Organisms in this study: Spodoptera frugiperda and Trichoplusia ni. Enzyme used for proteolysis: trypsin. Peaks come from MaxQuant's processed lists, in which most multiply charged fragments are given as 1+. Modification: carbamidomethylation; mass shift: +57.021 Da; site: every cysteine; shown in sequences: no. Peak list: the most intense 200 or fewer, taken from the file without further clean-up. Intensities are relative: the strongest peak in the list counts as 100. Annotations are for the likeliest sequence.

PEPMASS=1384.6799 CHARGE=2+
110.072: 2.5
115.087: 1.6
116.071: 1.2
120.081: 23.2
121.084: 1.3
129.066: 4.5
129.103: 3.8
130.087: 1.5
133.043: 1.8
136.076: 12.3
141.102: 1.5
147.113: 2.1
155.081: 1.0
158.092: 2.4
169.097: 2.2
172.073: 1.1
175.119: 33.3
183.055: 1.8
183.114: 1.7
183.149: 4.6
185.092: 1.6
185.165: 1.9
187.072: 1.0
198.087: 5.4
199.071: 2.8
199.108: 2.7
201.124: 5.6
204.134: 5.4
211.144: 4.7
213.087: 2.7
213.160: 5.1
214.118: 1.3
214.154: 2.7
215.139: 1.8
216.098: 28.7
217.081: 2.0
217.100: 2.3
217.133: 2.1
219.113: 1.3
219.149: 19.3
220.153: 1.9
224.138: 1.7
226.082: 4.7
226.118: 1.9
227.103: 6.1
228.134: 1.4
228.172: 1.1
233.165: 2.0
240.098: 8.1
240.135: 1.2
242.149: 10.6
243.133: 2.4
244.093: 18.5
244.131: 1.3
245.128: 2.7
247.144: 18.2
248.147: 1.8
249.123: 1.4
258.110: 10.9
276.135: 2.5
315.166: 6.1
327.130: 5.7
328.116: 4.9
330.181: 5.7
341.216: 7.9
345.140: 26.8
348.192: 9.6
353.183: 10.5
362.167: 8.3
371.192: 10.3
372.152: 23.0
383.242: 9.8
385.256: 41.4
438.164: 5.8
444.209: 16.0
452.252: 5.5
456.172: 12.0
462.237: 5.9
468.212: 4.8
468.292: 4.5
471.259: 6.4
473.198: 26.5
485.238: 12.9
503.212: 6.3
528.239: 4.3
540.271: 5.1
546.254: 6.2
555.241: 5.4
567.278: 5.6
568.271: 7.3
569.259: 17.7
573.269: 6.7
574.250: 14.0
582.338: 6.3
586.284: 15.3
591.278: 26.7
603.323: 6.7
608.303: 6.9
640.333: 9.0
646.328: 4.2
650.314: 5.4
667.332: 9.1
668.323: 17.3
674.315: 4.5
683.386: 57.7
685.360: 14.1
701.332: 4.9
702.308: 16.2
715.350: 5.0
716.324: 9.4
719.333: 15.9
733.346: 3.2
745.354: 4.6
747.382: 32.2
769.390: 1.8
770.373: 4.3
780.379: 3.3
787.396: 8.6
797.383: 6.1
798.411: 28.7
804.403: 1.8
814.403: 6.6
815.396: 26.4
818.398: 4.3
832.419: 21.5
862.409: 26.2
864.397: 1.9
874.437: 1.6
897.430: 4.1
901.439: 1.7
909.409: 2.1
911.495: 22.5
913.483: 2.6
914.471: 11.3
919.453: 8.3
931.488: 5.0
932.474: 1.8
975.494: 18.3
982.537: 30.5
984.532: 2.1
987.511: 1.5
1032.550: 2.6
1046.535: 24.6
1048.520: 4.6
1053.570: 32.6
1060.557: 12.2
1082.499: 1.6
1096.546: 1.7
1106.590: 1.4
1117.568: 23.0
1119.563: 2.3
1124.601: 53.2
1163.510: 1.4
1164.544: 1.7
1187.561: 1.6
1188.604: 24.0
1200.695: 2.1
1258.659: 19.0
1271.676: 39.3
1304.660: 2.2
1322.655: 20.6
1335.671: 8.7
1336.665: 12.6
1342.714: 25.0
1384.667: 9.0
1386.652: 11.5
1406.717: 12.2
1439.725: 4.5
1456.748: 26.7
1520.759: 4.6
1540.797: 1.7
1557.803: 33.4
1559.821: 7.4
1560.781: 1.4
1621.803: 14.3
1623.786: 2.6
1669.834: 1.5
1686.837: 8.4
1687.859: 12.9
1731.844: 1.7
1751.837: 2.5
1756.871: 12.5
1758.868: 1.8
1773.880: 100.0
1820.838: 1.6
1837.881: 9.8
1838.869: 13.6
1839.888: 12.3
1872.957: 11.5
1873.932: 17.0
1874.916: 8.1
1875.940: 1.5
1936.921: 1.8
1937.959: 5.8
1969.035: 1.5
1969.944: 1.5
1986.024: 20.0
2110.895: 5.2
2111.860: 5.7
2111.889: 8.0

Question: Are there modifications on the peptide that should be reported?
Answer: Yes. On the peptide: oxidation on M22.

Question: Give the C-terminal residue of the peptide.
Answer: That is arginine (R).

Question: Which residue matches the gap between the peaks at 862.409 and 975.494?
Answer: A residue mass of 113.084, that of leucine or isoleucine (L/I), matches the observed gap of 113.085.

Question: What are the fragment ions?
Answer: {"175.12": "y1", "385.26": "y3", "646.33": "y5", "747.38": "y6", "862.41": "y7", "975.49": "y8", "1046.54": "y9", "1117.57": "y10", "1188.60": "y11", "1335.67": "y12", "1406.72": "y13", "1520.76": "y14", "1621.80": "y15", "1837.88": "y17", "247.14": "b2", "348.19": "b3", "462.24": "b4", "591.28": "b5", "719.33": "b6", "832.42": "b7", "931.49": "b8", "158.09": "y1-NH3", "468.29": "y4-CH4SO", "582.34": "y5-CH4SO", "683.39": "y6-CH4SO", "798.41": "y7-CH4SO", "911.50": "y8-CH4SO", "982.54": "y9-CH4SO", "1053.57": "y10-CH4SO", "1124.60": "y11-CH4SO", "1271.68": "y12-CH4SO", "1342.71": "y13-CH4SO", "1456.75": "y14-CH4SO", "1557.80": "y15-CH4SO", "1686.84": "y16-CH4SO", "1773.88": "y17-CH4SO", "1820.84": "y17-NH3", "1872.96": "y18-CH4SO", "1986.02": "y19-CH4SO", "330.18": "b3-H2O", "573.27": "b5-H2O", "574.25": "b5-NH3", "701.33": "b6-H2O", "702.31": "b6-NH3", "814.40": "b7-H2O", "815.40": "b7-NH3", "913.48": "b8-H2O", "914.47": "b8-NH3", "219.15": "a2", "214.12": "internal AAA", "315.17": "internal VTN", "327.13": "internal TNE-H2O", "341.22": "internal QLV", "345.14": "internal TNE", "353.18": "internal EQL-H2O", "371.19": "internal EQL", "372.15": "internal NEQ", "444.21": "internal VTNE", "473.20": "internal TNEQ", "485.24": "internal NEQL", "120.08": "immonium F", "121.08": "immonium F M+1", "220.15": "a2 M+1", "248.15": "b2 M+1", "1336.67": "y12 M+1", "1838.87": "y17 M+1", "1839.89": "y17 M+2"}

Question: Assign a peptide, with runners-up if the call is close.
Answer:
1) FVTNEQLVSETNAFAAALDTNM(+15.99)PLR, confident

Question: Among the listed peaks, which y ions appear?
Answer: y1, y3, y5, y6, y7, y8, y9, y10, y11, y12, y13, y14, y15 and y17.

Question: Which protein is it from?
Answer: SFRICE_017833 (SFRICE_017833, A0A2H1W007, Spodoptera frugiperda), residues 395 to 419 (other genes whose proteins hold it: 1).

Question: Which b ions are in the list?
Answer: b2, b3, b4, b5, b6, b7 and b8.